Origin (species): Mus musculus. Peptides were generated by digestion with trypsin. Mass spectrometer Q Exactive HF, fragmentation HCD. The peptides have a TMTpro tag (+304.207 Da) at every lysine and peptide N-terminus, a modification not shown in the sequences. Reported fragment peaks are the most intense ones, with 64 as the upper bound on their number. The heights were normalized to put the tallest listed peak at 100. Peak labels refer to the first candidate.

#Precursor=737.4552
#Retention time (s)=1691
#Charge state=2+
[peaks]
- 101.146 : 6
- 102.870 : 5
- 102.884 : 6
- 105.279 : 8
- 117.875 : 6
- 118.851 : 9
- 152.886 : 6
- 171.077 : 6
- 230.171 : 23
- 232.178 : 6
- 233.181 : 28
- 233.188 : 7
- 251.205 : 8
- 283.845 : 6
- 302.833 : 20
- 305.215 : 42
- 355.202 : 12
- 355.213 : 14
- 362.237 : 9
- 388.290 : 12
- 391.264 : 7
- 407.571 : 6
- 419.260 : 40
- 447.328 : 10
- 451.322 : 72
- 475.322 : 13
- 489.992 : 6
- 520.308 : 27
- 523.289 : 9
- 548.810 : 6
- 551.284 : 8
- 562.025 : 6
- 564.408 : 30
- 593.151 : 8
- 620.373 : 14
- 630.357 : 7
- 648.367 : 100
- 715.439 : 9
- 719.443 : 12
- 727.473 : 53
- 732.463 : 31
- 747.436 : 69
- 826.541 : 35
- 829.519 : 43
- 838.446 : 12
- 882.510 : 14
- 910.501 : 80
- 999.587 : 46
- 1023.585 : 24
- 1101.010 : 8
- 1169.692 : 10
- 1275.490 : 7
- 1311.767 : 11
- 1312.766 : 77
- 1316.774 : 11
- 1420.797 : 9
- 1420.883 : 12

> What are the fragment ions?
648.37 = b3; 910.50 = b5; 451.32 = y1; 747.44 = b4; 727.47 = y3; 305.22 = whole tag; 419.26 = b1; 826.54 = y4; 564.41 = y2; 520.31 = b2; 1023.59 = b6; 882.51 = a5; 620.37 = a3; 719.44 = a4; 391.26 = a1; 630.36 = b3-H2O

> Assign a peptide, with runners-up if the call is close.
  NTQVYLK: high, 99%

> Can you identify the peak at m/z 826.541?
That peak, m/z 826.541, is y4: the last 4 residues (VYLK), charge 1+.

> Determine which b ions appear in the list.
b1, b2, b3, b4, b5 and b6.